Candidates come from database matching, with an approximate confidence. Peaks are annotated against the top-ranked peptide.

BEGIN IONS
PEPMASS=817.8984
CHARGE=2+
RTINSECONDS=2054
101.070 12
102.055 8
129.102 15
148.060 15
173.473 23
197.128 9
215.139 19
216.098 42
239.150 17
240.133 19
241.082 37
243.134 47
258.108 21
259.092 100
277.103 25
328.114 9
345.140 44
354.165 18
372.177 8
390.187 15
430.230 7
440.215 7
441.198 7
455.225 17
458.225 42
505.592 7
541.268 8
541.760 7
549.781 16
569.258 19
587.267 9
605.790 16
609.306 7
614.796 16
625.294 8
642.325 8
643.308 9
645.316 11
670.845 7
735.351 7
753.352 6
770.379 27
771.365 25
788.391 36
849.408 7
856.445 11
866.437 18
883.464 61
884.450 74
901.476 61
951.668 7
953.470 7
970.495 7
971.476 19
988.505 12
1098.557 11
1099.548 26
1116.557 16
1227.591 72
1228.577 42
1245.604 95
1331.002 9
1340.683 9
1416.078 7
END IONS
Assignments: [(148.060, "y(1)"), (277.103, "y(2)"), (390.187, "y(3)"), (788.391, "b(7)"), (901.476, "b(8)"), (988.505, "b(9)"), (1116.557, "b(10)"), (1245.604, "b(11)"), (259.092, "y(2)-H2O"), (372.177, "y(3)-H2O"), (239.150, "b(2)-H2O"), (240.133, "b(2)-NH3"), (455.225, "b(4)-NH3"), (541.268, "b(5)-H2O"), (642.325, "b(6)-H2O"), (643.308, "b(6)-NH3"), (770.379, "b(7)-H2O"), (771.365, "b(7)-NH3"), (883.464, "b(8)-H2O"), (884.450, "b(8)-NH3"), (970.495, "b(9)-H2O"), (971.476, "b(9)-NH3"), (1098.557, "b(10)-H2O"), (549.781, "b(10)-H2O²⁺"), (1227.591, "b(11)-H2O"), (1228.577, "b(11)-NH3"), (614.796, "b(11)-NH3²⁺"), (1340.683, "b(12)-H2O"), (670.845, "b(12)-H2O²⁺"), (101.070, "a(1)"), (215.139, "int. EL-CO"), (216.098, "int. SQ"), (243.134, "int. EL"), (258.108, "int. QE"), (345.140, "int. SQE"), (430.230, "int. STQI"), (458.225, "int. ISQE"), (102.055, "imm. E")]
Leading candidate: QKSQSTQISQELEE
Posterior probability: 99%
Elemental formula: C66H111N19O29; Mass error: +1.7 ppm; Explained intensity: 78%; Observed mass: 1633.782 Da; Stretches of unproven order: Q1-Q7

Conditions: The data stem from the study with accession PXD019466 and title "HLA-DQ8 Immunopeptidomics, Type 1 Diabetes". Source species: Homo sapiens. Conditions of this sample: material: B lymphoblastoid cells (EBV-transformed), HLA-DQ8 immunopurified peptides; extract: anti-HLA-DQ immunoaffinity, acid elution. The peptides were measured without protease digestion. Measured on Orbitrap Fusion.